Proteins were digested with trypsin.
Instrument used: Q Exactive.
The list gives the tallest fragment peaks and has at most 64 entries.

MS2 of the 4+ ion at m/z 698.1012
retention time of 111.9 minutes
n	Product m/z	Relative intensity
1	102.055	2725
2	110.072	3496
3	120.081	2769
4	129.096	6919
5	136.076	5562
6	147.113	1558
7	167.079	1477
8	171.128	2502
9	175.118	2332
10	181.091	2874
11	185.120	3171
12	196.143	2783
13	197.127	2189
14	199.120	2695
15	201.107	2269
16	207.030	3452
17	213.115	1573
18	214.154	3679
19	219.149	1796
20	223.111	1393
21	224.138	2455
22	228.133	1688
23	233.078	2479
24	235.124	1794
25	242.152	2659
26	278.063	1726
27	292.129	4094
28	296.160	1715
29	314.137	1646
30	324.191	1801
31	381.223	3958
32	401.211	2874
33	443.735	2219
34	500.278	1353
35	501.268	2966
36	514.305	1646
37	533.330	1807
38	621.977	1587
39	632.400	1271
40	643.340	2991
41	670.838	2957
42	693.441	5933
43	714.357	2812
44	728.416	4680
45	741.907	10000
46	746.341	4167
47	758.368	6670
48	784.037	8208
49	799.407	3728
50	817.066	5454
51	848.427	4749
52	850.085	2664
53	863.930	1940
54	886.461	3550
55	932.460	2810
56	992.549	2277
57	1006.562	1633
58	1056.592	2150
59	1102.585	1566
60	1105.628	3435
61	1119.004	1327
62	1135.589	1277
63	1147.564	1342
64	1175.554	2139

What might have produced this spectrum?
QLVVLDEEHEGISPDELKDELPER
Estimated confidence: 99%

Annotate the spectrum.
175.118 is y1 | 401.211 is y3 | 514.305 is y4 | 643.340 is y5 | 758.368 is y6 | 886.461 is y7 | 443.735 is y7^2 | 296.160 is y7^3 | 500.278 is y8^2 | 670.838 is y11^2 | 714.357 is y12^2 | 799.407 is y14^2 | 863.930 is y15^2 | 932.460 is y16^2 | 621.977 is y16^3 | 1119.004 is y19^2 | 746.341 is y19^3 | 1175.554 is y20^2 | 784.037 is y20^3 | 817.066 is y21^3 | 850.085 is y22^3 | 242.152 is b2 | 224.138 is b2-H2O | 324.191 is b3-NH3 | 214.154 is a2 | 102.055 is immonium E | 110.072 is immonium H
Probable co-eluting peptide: C[Methylthio]GAESIPSELSQLPHLPHK (3+, m/z 697.01): 147.113 is y1 | 278.063 is b3 | 381.223 is y3 | 728.416 is y6 | 1056.592 is y9